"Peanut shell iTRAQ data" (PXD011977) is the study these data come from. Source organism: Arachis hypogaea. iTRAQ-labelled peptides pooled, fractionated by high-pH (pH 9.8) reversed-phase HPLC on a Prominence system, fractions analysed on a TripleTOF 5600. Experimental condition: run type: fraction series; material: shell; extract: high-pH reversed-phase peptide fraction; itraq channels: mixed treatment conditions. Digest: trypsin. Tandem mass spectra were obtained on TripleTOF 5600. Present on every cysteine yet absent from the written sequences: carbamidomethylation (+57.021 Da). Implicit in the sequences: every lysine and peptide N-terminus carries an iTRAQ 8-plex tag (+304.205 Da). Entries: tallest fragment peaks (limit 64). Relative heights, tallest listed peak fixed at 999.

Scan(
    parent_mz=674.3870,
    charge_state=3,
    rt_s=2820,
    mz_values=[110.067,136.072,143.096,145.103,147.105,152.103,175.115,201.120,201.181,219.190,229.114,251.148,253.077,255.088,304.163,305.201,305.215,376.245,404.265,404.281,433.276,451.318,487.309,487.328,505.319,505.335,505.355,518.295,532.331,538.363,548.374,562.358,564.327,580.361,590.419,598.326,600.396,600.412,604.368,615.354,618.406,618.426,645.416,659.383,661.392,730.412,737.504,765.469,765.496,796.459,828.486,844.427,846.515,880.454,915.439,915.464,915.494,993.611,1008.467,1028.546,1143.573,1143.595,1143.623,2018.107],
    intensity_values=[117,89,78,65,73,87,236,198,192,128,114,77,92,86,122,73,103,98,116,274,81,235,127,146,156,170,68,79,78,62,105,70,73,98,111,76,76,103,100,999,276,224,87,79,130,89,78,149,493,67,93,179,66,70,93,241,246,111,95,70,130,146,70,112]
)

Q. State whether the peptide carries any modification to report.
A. Yes: deamidation on N6.

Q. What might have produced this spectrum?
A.
1. VTLFLN(deam)LANDPTIER, 98%

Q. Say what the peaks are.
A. {"304.16": "y2", "518.30": "y4", "615.35": "y5", "844.43": "y7", "915.46": "y8", "1028.55": "y9", "1143.57": "y10", "404.28": "b1", "505.34": "b2", "618.41": "b3", "765.47": "b4", "993.61": "b6", "598.33": "y5-NH3", "487.31": "b2-H2O", "600.40": "b3-H2O", "590.42": "a3", "305.22": "whole tag"}

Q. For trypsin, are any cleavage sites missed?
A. Zero.

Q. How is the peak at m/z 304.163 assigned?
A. The ion y2 gives the peak at m/z 304.163; it corresponds to the last 2 residues (ER), charge 1+.